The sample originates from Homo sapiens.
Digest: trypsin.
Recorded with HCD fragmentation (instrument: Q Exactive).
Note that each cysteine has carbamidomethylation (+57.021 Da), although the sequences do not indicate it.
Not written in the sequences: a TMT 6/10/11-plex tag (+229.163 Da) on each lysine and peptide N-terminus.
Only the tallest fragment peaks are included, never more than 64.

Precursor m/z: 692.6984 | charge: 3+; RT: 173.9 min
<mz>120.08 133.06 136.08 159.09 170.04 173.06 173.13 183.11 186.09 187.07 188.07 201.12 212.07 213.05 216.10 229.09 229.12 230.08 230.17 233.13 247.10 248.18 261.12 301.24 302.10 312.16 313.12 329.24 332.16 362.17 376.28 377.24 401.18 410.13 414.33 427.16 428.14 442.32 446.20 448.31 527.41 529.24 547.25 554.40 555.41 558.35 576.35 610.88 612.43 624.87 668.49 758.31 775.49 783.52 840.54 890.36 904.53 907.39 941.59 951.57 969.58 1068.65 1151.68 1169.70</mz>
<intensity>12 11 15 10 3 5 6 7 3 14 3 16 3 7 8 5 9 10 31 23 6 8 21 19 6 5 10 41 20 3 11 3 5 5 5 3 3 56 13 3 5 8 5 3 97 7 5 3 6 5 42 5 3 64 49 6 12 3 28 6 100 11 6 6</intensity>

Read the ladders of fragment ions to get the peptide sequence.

The precursor m/z of 692.6984 at charge 3+ translates to a neutral mass of 2075.073 Da.

The y series goes from the C-terminus, and its starting value is water plus a proton (19.018):
y1 133.06: +114.04 = N
y2 247.10: +114.04 = N
y 907.39: +660.29 = a gap, left open
MH+ - last y ion: 1168.69 = a gap, left open

The b ions, taken from the N-terminus, build up from a proton (1.007):
b1 329.24: +328.23 = V with the terminal +229.16
b2 442.32: +113.08 = L/I
b3 555.41: +113.09 = L/I
b4 668.49: +113.08 = L/I
b5 783.52: +115.03 = D
b6 840.54: +57.02 = G
b7 969.58: +129.04 = E
b8 1068.65: +99.07 = V
b9 1169.70: +101.05 = T

That gives VLLLDGEVT[660.29]NN; these steps do not settle the rest. L = Leu or Ile.

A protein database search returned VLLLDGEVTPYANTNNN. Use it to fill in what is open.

PYANTN weighs 660.287, for the gap of 660.29.
The peptide's calculated mass is 2075.074 Da.

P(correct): 99%
Peaks accounted for: b7+ (969.58), b3+ (555.41), b5+ (783.52), b2+ (442.32), b6+ (840.54), b4+ (668.49), b1+ (329.24), cleaved tag (230.17), a7+ (941.59), int. PY-CO (233.13), int. PY (261.12), int. PYA (332.16), a1+ (301.24), int. VT (201.12), immonium Y (136.08), int. GE (187.07), int. PYAN (446.20), b8+ (1068.65), y1+ (133.06), y2-NH3+ (230.08), int. LD (229.12), int. NT (216.10), int. VT-H2O (183.11), y2+ (247.10), int. DGE (302.10), b9+ (1169.70), b9-H2O+ (1151.68), y8-NH3+ (890.36), int. VT-CO (173.13), b7-H2O+ (951.57), a3+ (527.41), int. PYANT (547.25), a2+ (414.33), y2-H2O+ (229.09), int. DG (173.06), int. AN (186.09), y8+ (907.39), int. TPY (362.17)